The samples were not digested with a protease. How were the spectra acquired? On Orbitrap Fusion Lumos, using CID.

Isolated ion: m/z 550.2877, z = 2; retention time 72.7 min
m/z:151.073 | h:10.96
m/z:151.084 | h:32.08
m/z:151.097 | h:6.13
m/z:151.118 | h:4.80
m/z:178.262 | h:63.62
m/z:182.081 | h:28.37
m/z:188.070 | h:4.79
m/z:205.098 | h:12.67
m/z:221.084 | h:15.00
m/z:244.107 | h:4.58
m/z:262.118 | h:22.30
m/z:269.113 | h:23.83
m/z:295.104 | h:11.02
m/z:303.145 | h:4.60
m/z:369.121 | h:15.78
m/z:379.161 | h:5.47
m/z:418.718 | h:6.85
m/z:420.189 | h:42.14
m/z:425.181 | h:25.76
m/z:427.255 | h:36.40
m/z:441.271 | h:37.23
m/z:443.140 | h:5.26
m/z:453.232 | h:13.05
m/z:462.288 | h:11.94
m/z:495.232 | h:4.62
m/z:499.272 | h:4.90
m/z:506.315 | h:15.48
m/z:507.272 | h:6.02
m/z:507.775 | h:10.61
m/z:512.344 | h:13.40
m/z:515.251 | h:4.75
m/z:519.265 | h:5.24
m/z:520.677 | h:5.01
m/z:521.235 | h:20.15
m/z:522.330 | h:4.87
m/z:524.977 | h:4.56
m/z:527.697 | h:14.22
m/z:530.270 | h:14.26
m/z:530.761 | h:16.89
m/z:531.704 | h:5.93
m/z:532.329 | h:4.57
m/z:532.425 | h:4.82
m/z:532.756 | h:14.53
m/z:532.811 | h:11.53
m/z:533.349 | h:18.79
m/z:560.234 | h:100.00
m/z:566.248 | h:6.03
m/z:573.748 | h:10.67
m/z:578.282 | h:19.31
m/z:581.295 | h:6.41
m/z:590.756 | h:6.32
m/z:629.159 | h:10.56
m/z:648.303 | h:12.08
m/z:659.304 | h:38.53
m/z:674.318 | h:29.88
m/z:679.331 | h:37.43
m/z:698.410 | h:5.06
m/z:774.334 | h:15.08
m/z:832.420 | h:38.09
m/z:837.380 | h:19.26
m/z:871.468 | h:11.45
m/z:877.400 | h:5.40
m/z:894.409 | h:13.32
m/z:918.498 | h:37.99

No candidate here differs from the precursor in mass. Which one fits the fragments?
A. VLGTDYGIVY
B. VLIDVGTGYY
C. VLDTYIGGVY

VLIDVGTGYY, labeled B. Matched ions (b and y): 2 for A, 7 for B and 2 for C.

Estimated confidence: almost certain
Annotation:
m/z 182.081: y1
m/z 560.234: y5
m/z 659.304: y6
m/z 774.334: y7
m/z 441.271: b4
m/z 698.410: b7
m/z 918.498: b9
m/z 522.330: b5-H2O
m/z 379.161: int. GTGY
Further peaks fit a co-eluting peptide: TESFLTSQW (2+, m/z 549.76): y1 205.098, y3 420.189, y4 521.235, b5 578.282, b6 679.331